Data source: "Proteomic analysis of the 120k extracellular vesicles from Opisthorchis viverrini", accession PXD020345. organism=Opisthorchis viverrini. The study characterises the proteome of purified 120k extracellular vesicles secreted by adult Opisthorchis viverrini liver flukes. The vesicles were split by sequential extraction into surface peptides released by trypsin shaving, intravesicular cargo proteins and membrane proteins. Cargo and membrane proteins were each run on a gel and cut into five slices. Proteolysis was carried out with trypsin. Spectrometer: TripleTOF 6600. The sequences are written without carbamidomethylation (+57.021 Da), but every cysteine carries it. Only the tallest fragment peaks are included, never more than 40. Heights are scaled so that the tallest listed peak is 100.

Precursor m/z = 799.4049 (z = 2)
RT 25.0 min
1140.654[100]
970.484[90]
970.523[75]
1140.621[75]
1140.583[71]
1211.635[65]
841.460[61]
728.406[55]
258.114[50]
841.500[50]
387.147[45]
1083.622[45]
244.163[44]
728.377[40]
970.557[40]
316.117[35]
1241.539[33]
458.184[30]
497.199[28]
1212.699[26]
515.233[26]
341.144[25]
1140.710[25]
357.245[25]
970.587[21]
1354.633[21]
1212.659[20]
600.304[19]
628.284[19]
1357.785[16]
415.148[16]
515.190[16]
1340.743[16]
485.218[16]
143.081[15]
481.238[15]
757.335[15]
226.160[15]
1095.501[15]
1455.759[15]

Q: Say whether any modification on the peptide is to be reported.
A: Negative.

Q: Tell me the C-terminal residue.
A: Lysine (K)

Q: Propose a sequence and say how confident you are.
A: {"AADEAGLELNQELPK": "99%"}

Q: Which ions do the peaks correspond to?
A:
- 143.081: b2
- 244.163: y2
- 357.245: y3
- 387.147: b4
- 458.184: b5
- 497.199: b6-H2O
- 628.284: b7
- 728.377: y13 2+
- 728.406: y6
- 757.335: b8
- 970.523: y8
- 1083.622: y9
- 1095.501: b11-NH3
- 1140.621: y10
- 1354.633: b13
- 1455.759: y13